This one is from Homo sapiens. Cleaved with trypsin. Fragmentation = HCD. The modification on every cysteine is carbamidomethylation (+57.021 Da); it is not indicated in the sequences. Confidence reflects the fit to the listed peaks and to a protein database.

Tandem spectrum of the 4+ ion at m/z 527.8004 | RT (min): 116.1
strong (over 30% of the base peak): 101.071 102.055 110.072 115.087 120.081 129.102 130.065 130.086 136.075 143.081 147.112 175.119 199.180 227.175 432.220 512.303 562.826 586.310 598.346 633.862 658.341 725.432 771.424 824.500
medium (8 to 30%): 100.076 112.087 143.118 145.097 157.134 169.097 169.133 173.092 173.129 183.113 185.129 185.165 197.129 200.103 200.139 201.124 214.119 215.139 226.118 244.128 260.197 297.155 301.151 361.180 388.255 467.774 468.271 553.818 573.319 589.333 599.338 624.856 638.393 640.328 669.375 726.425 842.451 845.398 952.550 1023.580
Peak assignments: 147.112 -> y1+ +K, 260.197 -> y2+ +L, 388.255 -> y3+ +Q, 638.393 -> y5+ +HL, 725.432 -> y6+ +S, 824.500 -> y7+ +V, 952.550 -> y8+ +Q, 1023.580 -> y9+ +A, 512.303 -> y9++, 562.826 -> y10++ +T, 598.346 -> y11++ +A, 633.862 -> y12++ +A, 669.375 -> y13++ +A, 200.139 -> b2+ +AK, 658.341 -> b6+, 771.424 -> b7+ +L, 842.451 -> b8+ +A, 129.102 -> y1-H2O+, 130.086 -> y1-NH3+, 467.774 -> y8-H2O++, 468.271 -> y8-NH3++, 553.818 -> y10-H2O++, 589.333 -> y11-H2O++, 624.856 -> y12-H2O++, 183.113 -> b2-NH3+, 640.328 -> b6-H2O+, 115.087 -> AA-CO internal, 143.081 -> AA internal, 145.097 -> AT-CO internal, 157.134 -> LA-CO internal, 173.092 -> AT internal, 173.129 -> VT-CO internal, 185.129 -> LA internal, 200.103 -> AQ internal, 201.124 -> VT internal, 214.119 -> AAA internal, 226.118 -> AAT-H2O internal, 244.128 -> AAT internal, 301.151 -> TAQ internal, 101.071 -> imm Q, 102.055 -> imm E, 110.072 -> imm H
Top hit: AKVTEELAAATAQVSHLQLK
P(correct): 99%
Alternative assignments: none found
PTMs: none
Formula: C92H158N26O30
Calculated monoisotopic mass: 2107.1637 Da
Cleavages seen: 14 of 19